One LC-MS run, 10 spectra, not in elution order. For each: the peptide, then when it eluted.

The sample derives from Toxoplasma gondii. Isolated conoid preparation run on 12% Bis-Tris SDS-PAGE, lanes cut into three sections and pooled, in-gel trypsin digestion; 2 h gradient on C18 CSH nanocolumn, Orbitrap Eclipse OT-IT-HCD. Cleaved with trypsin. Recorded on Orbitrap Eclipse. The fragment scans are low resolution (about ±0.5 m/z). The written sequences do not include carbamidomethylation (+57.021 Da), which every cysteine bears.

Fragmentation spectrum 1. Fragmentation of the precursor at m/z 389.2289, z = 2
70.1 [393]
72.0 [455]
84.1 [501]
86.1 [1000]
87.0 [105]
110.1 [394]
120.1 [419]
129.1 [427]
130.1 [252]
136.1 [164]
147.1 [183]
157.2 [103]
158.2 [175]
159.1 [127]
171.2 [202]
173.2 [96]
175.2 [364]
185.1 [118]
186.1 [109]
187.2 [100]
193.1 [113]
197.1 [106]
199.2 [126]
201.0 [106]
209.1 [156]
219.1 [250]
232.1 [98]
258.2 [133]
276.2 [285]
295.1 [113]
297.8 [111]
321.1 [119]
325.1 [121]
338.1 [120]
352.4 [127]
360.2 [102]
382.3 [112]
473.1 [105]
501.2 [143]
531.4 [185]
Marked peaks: 147.1 y1 | 276.2 y2 | 531.4 y5 | 360.2 b3 | 129.1 y1-H2O | 258.2 y2-H2O | 219.1 a2 | 86.1 immonium L/I | 120.1 immonium F
Rank 1: VFLAAEK
Assignment confidence: 95%
Close rivals: none in contention
Eluted at 24.3 min

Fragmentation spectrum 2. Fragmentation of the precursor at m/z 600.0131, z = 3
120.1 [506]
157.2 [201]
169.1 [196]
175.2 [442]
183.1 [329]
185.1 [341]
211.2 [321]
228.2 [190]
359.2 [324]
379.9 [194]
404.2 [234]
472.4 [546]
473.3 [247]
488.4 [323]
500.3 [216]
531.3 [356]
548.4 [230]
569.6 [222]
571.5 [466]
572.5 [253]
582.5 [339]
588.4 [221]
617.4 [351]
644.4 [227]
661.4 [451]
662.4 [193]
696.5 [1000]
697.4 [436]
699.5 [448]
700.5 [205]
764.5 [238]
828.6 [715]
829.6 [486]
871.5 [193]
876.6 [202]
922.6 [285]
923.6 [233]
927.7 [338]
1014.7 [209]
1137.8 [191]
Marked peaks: 175.2 y1 | 359.2 y3 | 472.4 y4 | 571.5 y5 | 699.5 y6 | 828.6 y7 | 927.7 y8 | 1137.8 y10 | 569.6 y10(2+) | 548.4 b5 | 661.4 b6 | 379.9 b7(2+) | 871.5 b8 | 157.2 y1-H2O | 531.3 b5-NH3 | 644.4 b6-NH3 | 662.4 b6 13C | 700.5 y6 13C | 829.6 y7 13C
Rank 1: QYGQALPLVEQVLAIR
Assignment confidence: 99%
Close rivals: none in contention
Eluted at 101.5 min

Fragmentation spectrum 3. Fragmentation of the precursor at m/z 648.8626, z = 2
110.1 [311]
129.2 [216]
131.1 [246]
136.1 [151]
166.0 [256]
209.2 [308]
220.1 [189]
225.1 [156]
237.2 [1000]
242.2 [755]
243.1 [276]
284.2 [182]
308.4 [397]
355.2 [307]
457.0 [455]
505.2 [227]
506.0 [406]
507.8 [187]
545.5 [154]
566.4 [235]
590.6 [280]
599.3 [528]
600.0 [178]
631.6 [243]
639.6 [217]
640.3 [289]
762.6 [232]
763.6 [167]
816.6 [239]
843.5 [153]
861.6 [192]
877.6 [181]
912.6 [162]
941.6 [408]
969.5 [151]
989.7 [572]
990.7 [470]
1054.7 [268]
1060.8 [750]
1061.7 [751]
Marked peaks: 762.6 y6 | 861.6 y7 | 989.7 y8 | 1060.8 y9 | 237.2 b2 | 308.4 b3 | 209.2 a2 | 110.1 immonium H
Rank 1: VHAQVQQLFAR
Assignment confidence: 99%
Close rivals: none in contention
Eluted at 36.6 min

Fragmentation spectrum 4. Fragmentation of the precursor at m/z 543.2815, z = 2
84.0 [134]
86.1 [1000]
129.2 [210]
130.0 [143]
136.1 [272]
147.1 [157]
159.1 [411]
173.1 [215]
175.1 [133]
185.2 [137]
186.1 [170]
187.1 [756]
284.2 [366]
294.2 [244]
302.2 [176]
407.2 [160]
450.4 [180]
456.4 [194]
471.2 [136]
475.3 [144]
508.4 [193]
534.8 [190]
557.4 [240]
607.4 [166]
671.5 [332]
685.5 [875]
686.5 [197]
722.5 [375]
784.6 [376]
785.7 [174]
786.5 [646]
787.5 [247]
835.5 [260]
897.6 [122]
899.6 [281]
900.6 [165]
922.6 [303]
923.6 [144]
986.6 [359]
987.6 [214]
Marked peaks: 147.1 y1 | 294.2 y2 | 407.2 y3 | 508.4 y4 | 671.5 y5 | 786.5 y6 | 899.6 y7 | 450.4 y7(2+) | 986.6 y8 | 187.1 b2 | 129.2 y1-H2O | 159.1 a2 | 86.1 immonium L/I | 136.1 immonium Y | 787.5 y6 13C | 900.6 y7 13C | 987.6 y8 13C
Rank 1: VSIDYTIM[+15.9949]K
Assignment confidence: 99%
Close rivals: none in contention
Eluted at 42.1 min

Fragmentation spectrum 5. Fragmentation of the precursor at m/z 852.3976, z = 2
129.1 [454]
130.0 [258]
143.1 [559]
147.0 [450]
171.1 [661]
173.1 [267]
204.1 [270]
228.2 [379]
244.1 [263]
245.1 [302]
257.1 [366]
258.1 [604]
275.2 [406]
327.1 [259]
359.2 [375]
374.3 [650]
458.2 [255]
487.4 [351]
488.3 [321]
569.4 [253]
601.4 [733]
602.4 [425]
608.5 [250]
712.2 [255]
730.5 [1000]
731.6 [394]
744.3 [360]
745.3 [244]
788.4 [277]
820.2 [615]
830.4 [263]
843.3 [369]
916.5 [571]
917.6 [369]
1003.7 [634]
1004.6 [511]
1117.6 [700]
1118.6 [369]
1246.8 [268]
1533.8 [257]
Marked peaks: 147.0 y1 | 275.2 y2 | 374.3 y3 | 487.4 y4 | 601.4 y5 | 730.5 y6 | 916.5 y7 | 1003.7 y8 | 1117.6 y9 | 1246.8 y10 | 1533.8 y13 | 171.1 b2 | 228.2 b3 | 458.2 b5 | 788.4 b8 | 129.1 y1-H2O | 257.1 y2-H2O | 569.4 b6-H2O | 143.1 a2 | 843.3 p-H2O(2+) | 731.6 y6 13C | 917.6 y7 13C | 1004.6 y8 13C | 1118.6 y9 13C
Rank 1: VAGDDENSWENLVQK
Assignment confidence: 99%
Close rivals: none in contention
Eluted at 63.2 min

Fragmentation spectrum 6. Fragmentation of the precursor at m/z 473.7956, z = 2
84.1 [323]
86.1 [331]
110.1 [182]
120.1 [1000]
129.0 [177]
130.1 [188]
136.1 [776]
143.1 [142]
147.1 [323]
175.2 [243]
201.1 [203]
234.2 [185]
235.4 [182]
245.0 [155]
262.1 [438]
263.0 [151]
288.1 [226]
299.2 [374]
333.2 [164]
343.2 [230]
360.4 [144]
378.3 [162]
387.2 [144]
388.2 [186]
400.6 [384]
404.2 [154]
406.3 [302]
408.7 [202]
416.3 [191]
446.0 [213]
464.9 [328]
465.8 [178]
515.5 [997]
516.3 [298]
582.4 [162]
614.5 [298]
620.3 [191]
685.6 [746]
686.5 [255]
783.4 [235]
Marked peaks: 175.2 y1 | 416.3 y3 | 515.5 y4 | 614.5 y5 | 685.6 y6 | 400.6 y7(2+) | 262.1 b2 | 333.2 b3 | 234.2 a2 | 404.2 a4 | 464.9 p-H2O(2+) | 86.1 immonium L/I | 516.3 y4 13C | 686.5 y6 13C
Rank 1: FNAVVLKR
Assignment confidence: 99%
Close rivals: none in contention
Eluted at 24.0 min

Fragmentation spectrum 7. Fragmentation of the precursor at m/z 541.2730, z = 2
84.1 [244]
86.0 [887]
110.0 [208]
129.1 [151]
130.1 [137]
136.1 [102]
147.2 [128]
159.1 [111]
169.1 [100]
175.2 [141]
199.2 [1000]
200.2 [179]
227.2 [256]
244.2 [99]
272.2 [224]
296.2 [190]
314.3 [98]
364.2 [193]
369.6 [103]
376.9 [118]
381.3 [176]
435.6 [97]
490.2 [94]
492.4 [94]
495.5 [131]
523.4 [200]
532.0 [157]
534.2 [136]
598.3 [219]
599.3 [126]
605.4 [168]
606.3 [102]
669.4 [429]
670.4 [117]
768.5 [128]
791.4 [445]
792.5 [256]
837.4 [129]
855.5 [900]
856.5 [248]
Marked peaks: 147.2 y1 | 364.2 y3 | 598.3 y5 | 669.4 y6 | 768.5 y7 | 855.5 y8 | 227.2 b2 | 314.3 b3 | 296.2 b3-H2O | 199.2 a2 | 670.4 y6 13C | 856.5 y8 13C
Rank 1: IISVASM[+15.9949]CGK
Assignment confidence: 99%
Close rivals: none in contention
Eluted at 19.5 min

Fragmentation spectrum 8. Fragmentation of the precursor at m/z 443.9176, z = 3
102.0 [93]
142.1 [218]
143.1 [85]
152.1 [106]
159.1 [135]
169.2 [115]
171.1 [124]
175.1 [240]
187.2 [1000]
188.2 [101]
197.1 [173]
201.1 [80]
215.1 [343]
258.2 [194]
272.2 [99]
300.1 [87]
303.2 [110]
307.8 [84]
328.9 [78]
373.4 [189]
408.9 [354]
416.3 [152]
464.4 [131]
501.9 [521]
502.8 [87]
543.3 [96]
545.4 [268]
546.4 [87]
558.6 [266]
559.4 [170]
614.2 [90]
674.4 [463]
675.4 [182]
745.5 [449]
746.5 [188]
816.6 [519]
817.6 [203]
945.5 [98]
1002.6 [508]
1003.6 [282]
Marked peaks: 175.1 y1 | 303.2 y2 | 152.1 y2(2+) | 416.3 y3 | 545.4 y4 | 674.4 y5 | 745.5 y6 | 373.4 y6(2+) | 816.6 y7 | 408.9 y7(2+) | 945.5 y8 | 1002.6 y9 | 501.9 y9(2+) | 558.6 y10(2+) | 215.1 b2 | 464.4 y8-H2O(2+) | 197.1 b2-H2O | 187.2 a2 | 546.4 y4 13C | 675.4 y5 13C | 746.5 y6 13C | 817.6 y7 13C | 1003.6 y9 13C
Rank 1: LTLGEAAEEIKR
Assignment confidence: 99%
Close rivals: none in contention
Eluted at 47.1 min

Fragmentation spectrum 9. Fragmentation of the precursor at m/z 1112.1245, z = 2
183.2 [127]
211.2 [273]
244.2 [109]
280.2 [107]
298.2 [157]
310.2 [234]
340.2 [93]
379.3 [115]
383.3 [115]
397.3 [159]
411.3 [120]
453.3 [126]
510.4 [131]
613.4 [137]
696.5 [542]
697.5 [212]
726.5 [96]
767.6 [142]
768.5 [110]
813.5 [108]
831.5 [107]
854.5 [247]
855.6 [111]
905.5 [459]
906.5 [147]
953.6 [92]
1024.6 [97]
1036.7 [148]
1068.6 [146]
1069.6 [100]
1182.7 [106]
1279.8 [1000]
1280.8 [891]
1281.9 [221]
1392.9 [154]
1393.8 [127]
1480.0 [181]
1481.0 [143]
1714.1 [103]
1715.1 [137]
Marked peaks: 244.2 y2 | 696.5 y6 | 767.6 y7 | 854.5 y8 | 953.6 y9 | 1024.6 y10 | 1182.7 y12 | 1279.8 y13 | 1392.9 y14 | 1480.0 y15 | 1714.1 y17 | 298.2 b3 | 411.3 b4 | 510.4 b5 | 831.5 b8 | 340.2 y3-NH3 | 183.2 b2-H2O | 280.2 b3-H2O | 726.5 b7-H2O | 813.5 b8-H2O | 383.3 a4 | 697.5 y6 13C | 855.6 y8 13C | 1280.8 y13 13C | 1393.8 y14 13C | 1481.0 y15 13C
Rank 1: LSPLVSFSLPSAAVSAPNQLPK
Assignment confidence: 99%
Close rivals: none in contention
Eluted at 92.9 min

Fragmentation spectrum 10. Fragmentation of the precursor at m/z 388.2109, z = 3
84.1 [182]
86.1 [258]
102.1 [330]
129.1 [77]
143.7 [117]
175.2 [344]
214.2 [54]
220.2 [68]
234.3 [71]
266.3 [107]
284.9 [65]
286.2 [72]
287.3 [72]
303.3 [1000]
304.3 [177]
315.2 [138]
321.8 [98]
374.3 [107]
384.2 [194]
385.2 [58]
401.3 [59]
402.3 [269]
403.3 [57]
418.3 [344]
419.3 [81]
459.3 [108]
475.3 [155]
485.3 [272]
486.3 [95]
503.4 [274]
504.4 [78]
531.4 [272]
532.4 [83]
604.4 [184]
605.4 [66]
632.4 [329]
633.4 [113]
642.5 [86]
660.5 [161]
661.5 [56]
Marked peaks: 175.2 y1 | 303.3 y2 | 418.3 y3 | 531.4 y4 | 266.3 y4(2+) | 660.5 y5 | 475.3 y8(2+) | 214.2 b2 | 315.2 b3 | 402.3 b4 | 503.4 b5 | 632.4 b6 | 286.2 y2-NH3 | 401.3 y3-NH3 | 642.5 y5-H2O | 321.8 y5-H2O(2+) | 384.2 b4-H2O | 485.3 b5-H2O | 129.1 a1 | 287.3 a3 | 374.3 a4 | 86.1 immonium L/I | 403.3 b4 13C | 419.3 y3 13C | 486.3 b5-H2O 13C | 504.4 b5 13C | 532.4 y4 13C | 633.4 b6 13C | 661.5 y5 13C
Rank 1: RGTSTELDKR
Assignment confidence: 99%
Close rivals: none in contention
Eluted at 11.4 min